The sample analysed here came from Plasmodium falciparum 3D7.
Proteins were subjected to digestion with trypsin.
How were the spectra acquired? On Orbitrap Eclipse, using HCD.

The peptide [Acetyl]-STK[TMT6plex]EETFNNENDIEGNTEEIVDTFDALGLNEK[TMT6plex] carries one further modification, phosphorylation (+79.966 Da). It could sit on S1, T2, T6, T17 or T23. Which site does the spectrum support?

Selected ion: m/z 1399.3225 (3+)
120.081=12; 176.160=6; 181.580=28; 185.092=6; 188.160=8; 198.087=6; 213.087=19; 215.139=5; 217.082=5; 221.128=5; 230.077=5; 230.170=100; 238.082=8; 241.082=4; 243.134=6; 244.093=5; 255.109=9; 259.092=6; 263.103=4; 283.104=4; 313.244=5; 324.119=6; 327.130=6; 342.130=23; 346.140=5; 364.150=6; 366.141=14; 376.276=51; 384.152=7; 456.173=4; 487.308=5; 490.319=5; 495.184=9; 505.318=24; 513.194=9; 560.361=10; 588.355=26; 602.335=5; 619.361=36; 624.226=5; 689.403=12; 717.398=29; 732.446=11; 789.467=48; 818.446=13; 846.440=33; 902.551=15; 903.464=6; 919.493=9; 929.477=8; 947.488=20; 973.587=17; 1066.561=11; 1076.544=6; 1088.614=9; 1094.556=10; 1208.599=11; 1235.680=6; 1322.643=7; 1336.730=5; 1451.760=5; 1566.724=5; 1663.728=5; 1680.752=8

Site: T17. Peptide: [Acetyl]-STK[TMT6plex]EETFNNENDIEGNT[Phospho]EEIVDTFDALGLNEK[TMT6plex]. What is seen for y10 at 1336.730 and y11 at 1451.760 fits T17 and does not fit T23. Judged by b6 at 947.488, b7 at 1094.556 and b8 at 1208.599, the fit is to T17 and not to T6. b3 at 588.355, b4 at 717.398 and b5 at 846.440: consistent with T17, not with T2.

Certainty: 98%
Fragment matches: 376.276 (y1), 505.318 (y2), 619.361 (y3), 732.446 (y4), 789.467 (y5), 902.551 (y6), 973.587 (y7), 1088.614 (y8), 1235.680 (y9), 1336.730 (y10), 1451.760 (y11), 588.355 (b3), 717.398 (b4), 846.440 (b5), 947.488 (b6), 1094.556 (b7), 1208.599 (b8), 1322.643 (b9), 1680.752 (b12), 487.308 (y2-H2O), 602.335 (y3-NH3), 213.087 (b2-H2O), 929.477 (b6-H2O), 1076.544 (b7-H2O), 1663.728 (b12-NH3), 560.361 (a3), 689.403 (a4), 818.446 (a5), 919.493 (a6), 1066.561 (a7), 215.139 (internal-IE-CO), 217.082 (internal-DT), 230.077 (internal-ND), 241.082 (internal-EE-H2O), 243.134 (internal-IE), 244.093 (internal-NE), 259.092 (internal-EE), 263.103 (internal-FD), 346.140 (internal-DTF-H2O), 364.150 (internal-DTF), 120.081 (imm(F)), 230.170 (cleaved tag)